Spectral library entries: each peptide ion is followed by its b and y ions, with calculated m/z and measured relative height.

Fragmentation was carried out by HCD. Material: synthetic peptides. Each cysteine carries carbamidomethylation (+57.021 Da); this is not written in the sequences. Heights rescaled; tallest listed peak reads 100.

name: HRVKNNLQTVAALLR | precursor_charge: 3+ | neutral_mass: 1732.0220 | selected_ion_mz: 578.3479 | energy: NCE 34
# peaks
175.1190	53% (y1)
261.1690	2% (b4²⁺)
288.2030	8% (y2)
294.1673	16% (b2)
318.1904	5% (b5²⁺)
375.2119	29% (b6²⁺)
393.2357	6% (b3)
401.2871	8% (y3)
431.7539	50% (b7²⁺)
472.3242	23% (y4)
495.7832	28% (b8²⁺)
521.3307	9% (b4)
543.3613	79% (y5)
546.3071	16% (b9²⁺)
595.8412	6% (b10²⁺)
631.3598	4% (b11²⁺)
635.3736	7% (b5)
642.4297	51% (y6)
666.8784	6% (b12²⁺)
723.4204	5% (b13²⁺)
743.4774	100% (y7)
749.4165	14% (b6)
862.5006	5% (b7)
871.5359	54% (y8)
984.6201	5% (y9)
990.5591	3% (b8)
$$$$

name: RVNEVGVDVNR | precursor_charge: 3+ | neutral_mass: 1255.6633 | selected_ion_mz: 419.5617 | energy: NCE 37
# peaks
175.1190	19% (y1)
250.1348	1% (b4²⁺)
256.1768	6% (b2)
289.1619	10% (y2)
370.2197	31% (b3)
388.2303	40% (y3)
499.2623	100% (b4)
503.2572	56% (y4)
598.3307	7% (b5)
602.3256	8% (y5)
655.3522	33% (b6)
659.3471	54% (y6)
758.4155	2% (y7)
$$$$

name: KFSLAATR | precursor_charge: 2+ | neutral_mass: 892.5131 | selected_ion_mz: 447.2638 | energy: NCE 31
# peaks
175.1190	8% (y1)
276.1666	8% (y2)
347.2037	5% (y3)
363.2027	1% (b3)
418.2408	18% (y4)
531.3250	15% (y5)
618.3569	100% (y6)
765.4254	78% (y7)
$$$$

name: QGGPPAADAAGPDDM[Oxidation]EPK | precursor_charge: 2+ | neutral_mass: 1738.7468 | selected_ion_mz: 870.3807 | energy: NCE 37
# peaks
147.1128	13% (y1)
186.0873	17% (b2)
243.1088	20% (b3)
244.1656	100% (y2)
340.1616	10% (b4)
373.2082	5% (y3)
437.2143	6% (b5)
508.2514	7% (b6)
520.2436	32% (y4)
579.2885	6% (b7)
635.2705	21% (y5)
700.8035	5% (y14²⁺)
749.3300	25% (y15²⁺)
765.3526	6% (b9)
847.3502	19% (y7)
893.4112	4% (b11)
904.3717	46% (y8)
975.4088	26% (y9)
1046.4459	24% (y10)
1161.4729	17% (y11)
1232.5100	20% (y12)
1303.5471	9% (y13)
1400.5999	15% (y14)
$$$$

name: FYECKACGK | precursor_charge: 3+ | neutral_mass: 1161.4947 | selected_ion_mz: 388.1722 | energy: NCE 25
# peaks
147.1128	3% (y1)
204.1343	6% (y2)
282.1521	2% (y5²⁺)
311.1390	6% (b2)
362.1674	23% (y6²⁺)
364.1649	8% (y3)
426.6888	29% (y7²⁺)
435.2020	17% (y4)
440.1816	1% (b3)
508.2204	100% (y8²⁺)
563.2970	9% (y5)
723.3276	15% (y6)
852.3702	5% (y7)
$$$$

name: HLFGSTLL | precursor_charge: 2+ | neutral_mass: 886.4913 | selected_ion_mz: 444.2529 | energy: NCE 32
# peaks
132.1019	100% (y1)
245.1860	13% (y2)
251.1503	95% (b2)
398.2187	20% (b3)
455.2401	26% (b4)
542.2722	16% (b5)
643.3198	53% (b6)
756.4039	12% (b7)
$$$$

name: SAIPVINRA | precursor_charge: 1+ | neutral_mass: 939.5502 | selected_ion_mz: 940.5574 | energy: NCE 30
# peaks
159.0764	7% (b2)
246.1561	30% (y2)
272.1605	44% (b3)
360.1990	33% (y3)
369.2133	59% (b4)
468.2816	85% (b5)
473.2831	30% (y4)
581.3657	41% (b6)
669.4042	81% (y6)
695.4086	11% (b7)
782.4883	11% (y7)
851.5098	100% (b8)
$$$$

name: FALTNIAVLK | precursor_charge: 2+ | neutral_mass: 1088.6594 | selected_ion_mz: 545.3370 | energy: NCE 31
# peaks
147.1128	22% (y1)
219.1128	100% (b2)
260.1969	18% (y2)
332.1969	8% (b3)
359.2653	12% (y3)
430.3024	19% (y4)
433.2445	4% (b4)
436.2842	9% (y8²⁺)
543.3865	10% (y5)
547.2875	2% (b5)
657.4294	37% (y6)
731.4086	3% (b7)
758.4771	94% (y7)
871.5612	100% (y8)
942.5983	32% (y9)
$$$$

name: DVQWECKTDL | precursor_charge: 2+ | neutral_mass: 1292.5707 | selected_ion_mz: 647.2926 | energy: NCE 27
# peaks
132.1019	19% (y1)
215.1026	59% (b2)
247.1288	27% (y2)
343.1612	74% (b3)
348.1765	5% (y3)
383.1760	2% (y6²⁺)
473.7080	1% (b7²⁺)
476.2715	25% (y4)
524.2318	1% (b8²⁺)
529.2405	16% (b4)
540.2449	27% (y8²⁺)
581.7453	9% (b9²⁺)
636.3021	51% (y5)
658.2831	9% (b5)
765.3447	55% (y6)
818.3138	5% (b6)
946.4088	2% (b7)
951.4241	100% (y7)
1047.4564	15% (b8)
1079.4827	15% (y8)
1162.4834	20% (b9)
$$$$

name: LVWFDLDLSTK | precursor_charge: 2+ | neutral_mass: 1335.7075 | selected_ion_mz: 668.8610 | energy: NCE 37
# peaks
147.1128	30% (y1)
213.1598	45% (b2)
248.1605	32% (y2)
335.1925	66% (y3)
399.2391	9% (b3)
448.2766	66% (y4)
546.3075	2% (b4)
563.3035	45% (y5)
676.3876	47% (y6)
791.4146	100% (y7)
938.4829	92% (y8)
1124.5623	49% (y9)
$$$$